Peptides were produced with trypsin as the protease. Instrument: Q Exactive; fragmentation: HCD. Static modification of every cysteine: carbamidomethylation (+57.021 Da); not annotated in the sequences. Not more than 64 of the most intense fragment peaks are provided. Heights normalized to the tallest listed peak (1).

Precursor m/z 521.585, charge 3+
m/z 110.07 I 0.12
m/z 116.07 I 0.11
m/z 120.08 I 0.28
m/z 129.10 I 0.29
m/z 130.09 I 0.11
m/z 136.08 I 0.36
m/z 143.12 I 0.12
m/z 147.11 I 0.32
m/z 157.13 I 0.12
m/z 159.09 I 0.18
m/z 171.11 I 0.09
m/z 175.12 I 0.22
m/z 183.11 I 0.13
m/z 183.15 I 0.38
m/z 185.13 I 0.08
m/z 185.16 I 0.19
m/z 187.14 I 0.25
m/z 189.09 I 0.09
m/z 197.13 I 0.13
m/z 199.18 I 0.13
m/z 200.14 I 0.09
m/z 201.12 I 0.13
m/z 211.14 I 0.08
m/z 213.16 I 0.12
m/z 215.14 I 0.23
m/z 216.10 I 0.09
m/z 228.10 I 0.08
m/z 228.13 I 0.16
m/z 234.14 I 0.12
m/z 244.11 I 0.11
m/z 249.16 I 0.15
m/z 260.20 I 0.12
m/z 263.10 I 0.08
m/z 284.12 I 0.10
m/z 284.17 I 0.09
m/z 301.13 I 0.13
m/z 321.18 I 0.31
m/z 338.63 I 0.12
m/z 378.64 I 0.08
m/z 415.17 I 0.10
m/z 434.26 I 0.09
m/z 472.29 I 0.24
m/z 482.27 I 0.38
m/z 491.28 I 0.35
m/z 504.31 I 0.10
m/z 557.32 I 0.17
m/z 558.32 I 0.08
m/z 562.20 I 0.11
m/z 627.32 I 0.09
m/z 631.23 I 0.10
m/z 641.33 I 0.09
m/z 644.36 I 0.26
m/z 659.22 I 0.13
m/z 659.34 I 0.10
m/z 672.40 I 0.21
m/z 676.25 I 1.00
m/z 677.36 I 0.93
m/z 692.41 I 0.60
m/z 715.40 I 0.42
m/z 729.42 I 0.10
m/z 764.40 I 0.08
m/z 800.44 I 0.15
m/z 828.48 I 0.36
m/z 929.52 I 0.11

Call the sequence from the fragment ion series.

Converting the precursor at m/z 521.585 (3+) to neutral mass gives 1561.733 Da.

y series, read from the C-terminus, beginning at water plus a proton (19.018):
y1 147.11: +128.09 = K
y2 234.14: +87.03 = S
y3 321.18: +87.04 = S
y4 434.26: +113.08 = L/I
y5 491.28: +57.02 = G
y6 677.36: +186.08 = W
Remaining mass between the last y ion and MH+: 885.38 = a gap that this step does not resolve

Starting from a proton (1.007), the b series reads from the N-terminus:
b2 301.13: +300.12 = a gap that may be H + Y, or N + W (this step gives no order)
b3 415.17: +114.04 = N
b4 562.20: +147.03 = M(+15.99)
b5 676.25: +114.05 = N

Between the cleavages of b 676.25 and y 677.36, by the precursor mass: 210.14 = a gap that may be L/I + P (this step gives no order)

These steps get as far as <gap 300.12>NM(ox)N<gap 210.14>WGLSSK, leaving the gaps open. Any L could be I.

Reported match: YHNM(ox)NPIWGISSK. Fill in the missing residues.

300.12 = YH (calculated 300.122)
210.14 = PI (calculated 210.137)
The whole peptide comes to 1561.735 Da, against 1561.733 measured.

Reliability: confident
Peaks accounted for:
| m/z | ion |
|---|---|
| 110.07 | imm(H) |
| 129.10 | y1-H2O |
| 130.09 | y1-NH3 |
| 136.08 | imm(Y) |
| 147.11 | y1 |
| 159.09 | imm(W) |
| 234.14 | y2 |
| 301.13 | b2 |
| 321.18 | y3 |
| 338.63 | b5++ |
| 378.64 | b6-NH3++ |
| 415.17 | b3 |
| 434.26 | y4 |
| 491.28 | y5 |
| 562.20 | b4 |
| 659.22 | b5-NH3 |
| 659.34 | y6-H2O |
| 676.25 | b5 |
| 677.36 | y6 |